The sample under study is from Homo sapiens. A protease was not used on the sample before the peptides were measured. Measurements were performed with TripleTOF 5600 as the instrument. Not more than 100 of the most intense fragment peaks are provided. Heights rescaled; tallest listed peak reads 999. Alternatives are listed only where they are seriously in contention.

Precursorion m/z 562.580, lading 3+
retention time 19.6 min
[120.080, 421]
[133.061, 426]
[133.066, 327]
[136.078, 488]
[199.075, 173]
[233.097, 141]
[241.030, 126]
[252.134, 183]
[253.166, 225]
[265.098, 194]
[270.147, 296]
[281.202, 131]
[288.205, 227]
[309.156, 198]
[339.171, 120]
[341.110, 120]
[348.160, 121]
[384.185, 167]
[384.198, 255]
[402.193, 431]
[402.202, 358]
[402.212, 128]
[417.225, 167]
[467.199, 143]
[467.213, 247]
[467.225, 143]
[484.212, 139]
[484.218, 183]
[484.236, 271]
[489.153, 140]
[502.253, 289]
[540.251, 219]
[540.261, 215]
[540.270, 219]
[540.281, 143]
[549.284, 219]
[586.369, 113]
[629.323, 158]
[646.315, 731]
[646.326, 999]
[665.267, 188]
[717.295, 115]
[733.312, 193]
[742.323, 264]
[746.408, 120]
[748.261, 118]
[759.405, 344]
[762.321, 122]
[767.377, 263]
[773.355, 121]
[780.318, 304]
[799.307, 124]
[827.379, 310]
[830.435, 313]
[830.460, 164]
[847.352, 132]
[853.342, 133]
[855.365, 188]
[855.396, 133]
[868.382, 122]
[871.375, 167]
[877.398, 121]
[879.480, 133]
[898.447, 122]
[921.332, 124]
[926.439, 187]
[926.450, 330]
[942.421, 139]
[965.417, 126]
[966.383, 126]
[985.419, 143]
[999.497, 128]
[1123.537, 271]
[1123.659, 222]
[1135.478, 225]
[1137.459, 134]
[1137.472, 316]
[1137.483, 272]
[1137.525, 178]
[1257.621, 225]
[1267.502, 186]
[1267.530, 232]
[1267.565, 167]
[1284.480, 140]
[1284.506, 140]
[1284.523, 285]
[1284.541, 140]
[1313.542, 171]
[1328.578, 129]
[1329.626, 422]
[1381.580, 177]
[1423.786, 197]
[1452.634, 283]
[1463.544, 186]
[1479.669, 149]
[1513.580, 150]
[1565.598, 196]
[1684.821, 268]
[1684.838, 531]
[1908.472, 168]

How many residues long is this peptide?
Number of residues: 15.

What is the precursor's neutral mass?
1684.718 Da = 3 × (m/z − 1.00728).

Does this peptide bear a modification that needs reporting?
No, there is none to report.

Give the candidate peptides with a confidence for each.
GPPSYYDNQDFPATN (confidence 0.99)

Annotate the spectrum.
120.080 (immonium F), 133.061 (y1), 136.078 (immonium Y), 252.134 (b3), 270.147 (int PAT), 339.171 (b4), 348.160 (int PSY), 384.185 (y4-H2O), 402.202 (y4), 484.218 (b5-H2O), 502.253 (b5), 549.284 (y5), 762.321 (b7-H2O), 780.318 (b7), 1137.459 (b10), 1267.502 (b11-NH3), 1284.523 (b11), 1381.580 (b12), 1452.634 (b13), 1513.580 (y13-H2O)